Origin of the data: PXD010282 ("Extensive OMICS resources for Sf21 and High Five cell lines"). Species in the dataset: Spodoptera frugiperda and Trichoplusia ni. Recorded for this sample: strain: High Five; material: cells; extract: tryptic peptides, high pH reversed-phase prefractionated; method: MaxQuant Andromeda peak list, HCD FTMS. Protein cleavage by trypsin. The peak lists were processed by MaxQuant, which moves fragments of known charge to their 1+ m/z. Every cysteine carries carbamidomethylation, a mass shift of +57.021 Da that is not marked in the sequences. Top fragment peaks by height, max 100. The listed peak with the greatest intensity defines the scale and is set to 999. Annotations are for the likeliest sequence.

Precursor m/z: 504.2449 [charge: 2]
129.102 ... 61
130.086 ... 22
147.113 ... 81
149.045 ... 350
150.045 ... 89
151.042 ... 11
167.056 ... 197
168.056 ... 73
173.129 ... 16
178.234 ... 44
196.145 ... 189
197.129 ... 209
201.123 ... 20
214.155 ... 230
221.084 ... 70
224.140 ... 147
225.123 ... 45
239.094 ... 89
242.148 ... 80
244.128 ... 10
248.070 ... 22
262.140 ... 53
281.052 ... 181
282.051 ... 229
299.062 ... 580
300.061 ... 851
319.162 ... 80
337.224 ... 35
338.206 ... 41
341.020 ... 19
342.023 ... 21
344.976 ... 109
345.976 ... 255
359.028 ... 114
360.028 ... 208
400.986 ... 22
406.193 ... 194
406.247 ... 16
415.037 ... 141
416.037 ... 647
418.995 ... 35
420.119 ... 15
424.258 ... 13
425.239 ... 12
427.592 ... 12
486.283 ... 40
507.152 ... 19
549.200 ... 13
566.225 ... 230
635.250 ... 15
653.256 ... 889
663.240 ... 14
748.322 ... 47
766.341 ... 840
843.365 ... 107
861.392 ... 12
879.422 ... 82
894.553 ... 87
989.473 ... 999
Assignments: 129.102: y1-H2O | 130.086: y1-NH3 | 147.113: y1 | 214.155: a2 | 224.140: b2-H2O | 225.123: b2-NH3 | 242.148: b2 | 244.128: y2-H2O | 262.140: y2 | 319.162: y3 | 337.224: b3-H2O | 338.206: b3-NH3 | 406.193: y4 | 420.119: internal CSGD | 424.258: b4-H2O | 425.239: b4-NH3 | 549.200: y5-NH3 | 566.225: y5 | 635.250: y6-H2O | 653.256: y6 | 748.322: y7-H2O | 766.341: y7 | 843.365: b8-H2O | 879.422: y8
Putative peptide: QLLSCSGDK
Probability: 99%
Mods: only the fixed ones; Formula: C40H70N12O16S; Monoisotopic mass: 1006.4753 Da; Error: -0.1 ppm; Intensity explained: 36%; Measured neutral mass: 1006.475 Da; Residues whose order the peaks leave open: none